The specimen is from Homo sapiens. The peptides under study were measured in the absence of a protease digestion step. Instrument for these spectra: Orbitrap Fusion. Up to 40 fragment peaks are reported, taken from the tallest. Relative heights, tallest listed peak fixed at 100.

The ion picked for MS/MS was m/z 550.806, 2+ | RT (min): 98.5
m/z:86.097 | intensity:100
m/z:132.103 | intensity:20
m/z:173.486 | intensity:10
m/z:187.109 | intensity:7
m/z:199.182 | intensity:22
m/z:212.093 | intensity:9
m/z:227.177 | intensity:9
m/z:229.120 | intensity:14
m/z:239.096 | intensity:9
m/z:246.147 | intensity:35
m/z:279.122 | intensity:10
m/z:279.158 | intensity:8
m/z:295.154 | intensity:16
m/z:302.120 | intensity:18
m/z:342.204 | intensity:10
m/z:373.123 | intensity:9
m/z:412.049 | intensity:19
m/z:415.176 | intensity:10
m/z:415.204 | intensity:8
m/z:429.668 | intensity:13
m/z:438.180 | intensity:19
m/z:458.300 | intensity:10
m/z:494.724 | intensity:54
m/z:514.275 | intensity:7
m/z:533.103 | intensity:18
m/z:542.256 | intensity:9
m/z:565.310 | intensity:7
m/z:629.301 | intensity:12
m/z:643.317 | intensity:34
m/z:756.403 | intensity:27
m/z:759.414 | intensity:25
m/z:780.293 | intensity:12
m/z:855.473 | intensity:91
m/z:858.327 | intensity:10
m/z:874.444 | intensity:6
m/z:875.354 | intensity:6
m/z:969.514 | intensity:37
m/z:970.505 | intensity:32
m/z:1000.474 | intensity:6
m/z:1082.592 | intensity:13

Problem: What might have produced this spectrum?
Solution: LLDPGM(+15.99)LVNI
Est. probability: 99%
Alternatives: nothing close

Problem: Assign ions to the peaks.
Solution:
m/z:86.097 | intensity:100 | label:L/I immonium
m/z:132.103 | intensity:20 | label:y1
m/z:173.486 | intensity:10 | label:?
m/z:187.109 | intensity:7 | label:?
m/z:199.182 | intensity:22 | label:a2
m/z:212.093 | intensity:9 | label:?
m/z:227.177 | intensity:9 | label:b2
m/z:229.120 | intensity:14 | label:y2-NH3
m/z:239.096 | intensity:9 | label:?
m/z:246.147 | intensity:35 | label:y2
m/z:279.122 | intensity:10 | label:?
m/z:279.158 | intensity:8 | label:?
m/z:295.154 | intensity:16 | label:?
m/z:302.120 | intensity:18 | label:PGM(+15.99) internal
m/z:342.204 | intensity:10 | label:b3
m/z:373.123 | intensity:9 | label:?
m/z:412.049 | intensity:19 | label:?
m/z:415.176 | intensity:10 | label:?
m/z:415.204 | intensity:8 | label:PGM(+15.99)L internal
m/z:429.668 | intensity:13 | label:?
m/z:438.180 | intensity:19 | label:?
m/z:458.300 | intensity:10 | label:y4
m/z:494.724 | intensity:54 | label:?
m/z:514.275 | intensity:7 | label:PGM(+15.99)LV internal
m/z:533.103 | intensity:18 | label:?
m/z:542.256 | intensity:9 | label:?
m/z:565.310 | intensity:7 | label:?
m/z:629.301 | intensity:12 | label:?
m/z:643.317 | intensity:34 | label:b6
m/z:756.403 | intensity:27 | label:b7
m/z:759.414 | intensity:25 | label:y7
m/z:780.293 | intensity:12 | label:?
m/z:855.473 | intensity:91 | label:b8
m/z:858.327 | intensity:10 | label:?
m/z:874.444 | intensity:6 | label:y8
m/z:875.354 | intensity:6 | label:?
m/z:969.514 | intensity:37 | label:b9
m/z:970.505 | intensity:32 | label:y9-NH3
m/z:1000.474 | intensity:6 | label:?
m/z:1082.592 | intensity:13 | label:?

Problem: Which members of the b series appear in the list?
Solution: b2, b3, b6, b7, b8 and b9.